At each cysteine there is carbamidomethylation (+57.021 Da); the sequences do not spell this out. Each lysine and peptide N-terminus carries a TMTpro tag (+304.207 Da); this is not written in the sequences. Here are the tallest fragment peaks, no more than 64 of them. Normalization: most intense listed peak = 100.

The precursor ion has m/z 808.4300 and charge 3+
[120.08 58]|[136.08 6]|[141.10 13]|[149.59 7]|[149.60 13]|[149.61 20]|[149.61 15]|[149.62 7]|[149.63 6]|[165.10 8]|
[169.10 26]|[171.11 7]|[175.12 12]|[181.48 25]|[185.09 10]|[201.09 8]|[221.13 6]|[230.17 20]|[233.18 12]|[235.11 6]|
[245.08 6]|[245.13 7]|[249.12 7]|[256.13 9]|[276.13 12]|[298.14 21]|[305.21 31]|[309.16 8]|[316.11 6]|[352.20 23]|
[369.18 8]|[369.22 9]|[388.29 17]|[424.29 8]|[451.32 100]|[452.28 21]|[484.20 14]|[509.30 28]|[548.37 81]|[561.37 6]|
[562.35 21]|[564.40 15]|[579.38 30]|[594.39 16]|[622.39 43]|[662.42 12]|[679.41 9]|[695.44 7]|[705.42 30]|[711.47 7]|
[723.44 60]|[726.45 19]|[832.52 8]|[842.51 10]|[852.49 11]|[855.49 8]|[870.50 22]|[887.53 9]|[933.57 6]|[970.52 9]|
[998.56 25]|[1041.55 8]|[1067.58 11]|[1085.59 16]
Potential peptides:
1. FGLTFQSPAEADEFQK	confident
Elemental formula: C99[13C]14H169N21[15N]4O33; Calculated monoisotopic mass: 2422.2666 Da; Mass error: +0.7 ppm; Share of listed intensity explained: 67%; Cleavages seen: 13 of 15; Precursor neutral mass: 2422.268 Da
Peak labels: y1 451.32, y2 579.38, y3 726.45, y4 855.49, y5 970.52, y6 1041.55, b1 452.28, b2 509.30, b3 622.39, b4 723.44, b5 870.50, b6 998.56, b7 1085.59, y2-H2O 561.37, y2-NH3 562.35, b4-H2O 705.42, b5-H2O 852.49, b7-H2O 1067.58, a1 424.29, a3 594.39, a4 695.44, a5 842.51, internal-PA-CO 141.10, internal-PA 169.10, internal-GL 171.11, internal-SP 185.09, internal-AE 201.09, internal-TF-CO 221.13, internal-DE 245.08, internal-TF 249.12, internal-SPA 256.13, internal-FQ 276.13, internal-PAE 298.14, internal-EAD 316.11, internal-PAEA 369.18, internal-PAEAD 484.20, F immonium 120.08, whole tag 305.21

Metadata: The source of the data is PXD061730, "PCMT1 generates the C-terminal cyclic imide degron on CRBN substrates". Species listed for the study: Homo sapiens and Mus musculus. Sample details: run type: fraction series; material: hippocampus; tmt channels: wild type and Crbn knockout mice (4 each); fraction: 14. The enzyme used for digestion was trypsin. Fragmentation was carried out by HCD, with Orbitrap Eclipse as the instrument.